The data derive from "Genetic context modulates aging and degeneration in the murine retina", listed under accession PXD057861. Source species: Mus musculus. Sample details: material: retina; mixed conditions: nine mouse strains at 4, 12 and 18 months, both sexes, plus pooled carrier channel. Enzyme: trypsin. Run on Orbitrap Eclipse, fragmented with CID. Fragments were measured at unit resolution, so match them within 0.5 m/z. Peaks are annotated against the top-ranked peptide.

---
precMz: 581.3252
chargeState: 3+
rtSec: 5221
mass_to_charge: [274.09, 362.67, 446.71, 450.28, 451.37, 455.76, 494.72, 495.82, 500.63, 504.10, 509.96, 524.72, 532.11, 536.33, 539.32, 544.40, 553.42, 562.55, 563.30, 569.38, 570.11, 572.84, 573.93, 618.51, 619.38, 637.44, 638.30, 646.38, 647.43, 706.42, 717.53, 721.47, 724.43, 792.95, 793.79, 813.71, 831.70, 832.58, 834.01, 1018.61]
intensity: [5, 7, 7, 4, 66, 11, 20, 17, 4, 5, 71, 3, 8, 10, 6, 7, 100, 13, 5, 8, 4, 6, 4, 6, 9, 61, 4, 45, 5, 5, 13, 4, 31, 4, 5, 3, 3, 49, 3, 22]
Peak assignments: y1 +K(+304.21) = 451.37 | y3 +GE = 637.44 | y4 +S = 724.43 | y4²⁺ = 362.67 | y5²⁺ +W = 455.76 | b4 = 717.53 | b5 +D = 832.58 | b6 +W = 1018.61 | b6²⁺ = 509.96 | b7²⁺ +S = 553.42 | b9²⁺ +GE = 646.38 | y3-H2O = 619.38 | y4-H2O = 706.42 | b7-H2O²⁺ = 544.40 | b8-H2O²⁺ = 572.84 | y2-H2O or y7²⁺ = 562.55 | y3 isotope = 638.30
Putative IDs: {"(+304.21)-ALEVDWSGEK(+304.21)": "99%"}
Modified residues: a TMTpro tag on the N-terminus and a TMTpro tag on K10 | Molecular formula: C66[13C]14H126N14[15N]4O24 | Theoretical neutral mass: 1740.9543 Da | Matched intensity: 78% | Bonds covered: 5 of 9 | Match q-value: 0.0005 | Protein match: SUMO-activating enzyme subunit 1 (Sae1, Q9R1T2) | Protein positions: 223-232 | Taxon: Mus musculus